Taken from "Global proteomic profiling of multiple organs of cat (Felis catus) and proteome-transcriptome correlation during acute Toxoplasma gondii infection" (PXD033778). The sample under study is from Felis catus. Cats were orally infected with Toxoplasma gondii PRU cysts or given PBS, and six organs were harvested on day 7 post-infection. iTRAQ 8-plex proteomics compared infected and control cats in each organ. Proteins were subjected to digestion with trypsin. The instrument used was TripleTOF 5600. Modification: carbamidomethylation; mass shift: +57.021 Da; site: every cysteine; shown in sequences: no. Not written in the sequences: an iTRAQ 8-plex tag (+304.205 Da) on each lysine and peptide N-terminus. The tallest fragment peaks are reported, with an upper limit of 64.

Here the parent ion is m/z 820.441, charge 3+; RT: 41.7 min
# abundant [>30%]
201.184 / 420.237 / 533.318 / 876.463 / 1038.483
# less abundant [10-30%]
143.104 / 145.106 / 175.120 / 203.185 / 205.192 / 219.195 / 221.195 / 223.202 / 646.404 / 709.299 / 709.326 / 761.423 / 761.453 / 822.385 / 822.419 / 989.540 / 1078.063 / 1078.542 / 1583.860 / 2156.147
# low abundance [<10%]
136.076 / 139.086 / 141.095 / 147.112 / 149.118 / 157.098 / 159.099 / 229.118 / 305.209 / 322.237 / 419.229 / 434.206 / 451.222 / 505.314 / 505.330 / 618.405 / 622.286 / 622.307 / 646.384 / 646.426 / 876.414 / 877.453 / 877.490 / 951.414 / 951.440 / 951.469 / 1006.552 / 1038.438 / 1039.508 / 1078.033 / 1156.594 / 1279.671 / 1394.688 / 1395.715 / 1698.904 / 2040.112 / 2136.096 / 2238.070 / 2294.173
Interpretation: DLIDDLKSELSGNFER 0.99
Modifications: only the fixed ones
Molecular formula: C93[13C]14H175N27[15N]2O36
Theoretical neutral mass: 2458.3165 Da
Bond coverage: 14 of 15
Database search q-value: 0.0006
Source protein: Annexin (ANXA5, A0ABI7ZFW7)
Precursor neutral mass: 2458.301 Da
Peak annotations: 175.120 (y1), 229.118 (int. ID), 305.209 (intact tag), 420.237 (b1), 434.206 (y3-NH3), 451.222 (y3), 505.330 (a2), 533.318 (b2), 618.405 (a3), 622.286 (y5), 646.404 (b3), 709.326 (y6), 761.423 (b4), 822.419 (y7), 876.463 (b5), 951.440 (y8), 989.540 (b6), 1038.483 (y9), 1583.860 (y11), 1698.904 (y12), 2040.112 (y15), 2156.147 (b14)